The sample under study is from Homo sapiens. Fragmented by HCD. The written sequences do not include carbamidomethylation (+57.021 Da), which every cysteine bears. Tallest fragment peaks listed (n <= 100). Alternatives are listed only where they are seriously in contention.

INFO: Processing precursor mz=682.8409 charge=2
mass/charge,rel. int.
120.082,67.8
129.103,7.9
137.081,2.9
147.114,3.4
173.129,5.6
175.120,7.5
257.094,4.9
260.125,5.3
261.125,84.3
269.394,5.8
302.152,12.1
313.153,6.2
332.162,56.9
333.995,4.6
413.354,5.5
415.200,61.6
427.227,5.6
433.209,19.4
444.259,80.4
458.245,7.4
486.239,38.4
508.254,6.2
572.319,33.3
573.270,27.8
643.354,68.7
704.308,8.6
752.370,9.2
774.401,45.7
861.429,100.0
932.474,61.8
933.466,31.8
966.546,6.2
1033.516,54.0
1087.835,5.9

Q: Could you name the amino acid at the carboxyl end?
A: The residue is arginine (R).

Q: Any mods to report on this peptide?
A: Yes, the peptide bears acetylation on the N-terminus.

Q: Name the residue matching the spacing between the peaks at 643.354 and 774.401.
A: The spacing of 131.047 matches methionine (M), whose residue mass is 131.040.

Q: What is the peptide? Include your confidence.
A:
#1 [Acetyl]-AFATASMAQPATR | 99%

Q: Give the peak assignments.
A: 120.082: F immonium, 175.120: y1, 260.125: internal TAS, 261.125: b2, 332.162: b3, 415.200: b4-H2O, 427.227: y4-NH3, 433.209: b4, 444.259: y4, 486.239: b5-H2O, 508.254: y10-H2O^2, 572.319: y5, 573.270: b6-H2O, 643.354: y6, 704.308: b7-H2O, 774.401: y7, 861.429: y8, 932.474: y9, 1033.516: y10

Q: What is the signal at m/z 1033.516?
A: m/z 1033.516 is due to y10, that is, the last 10 residues (TASMAQPATR), charge 1+.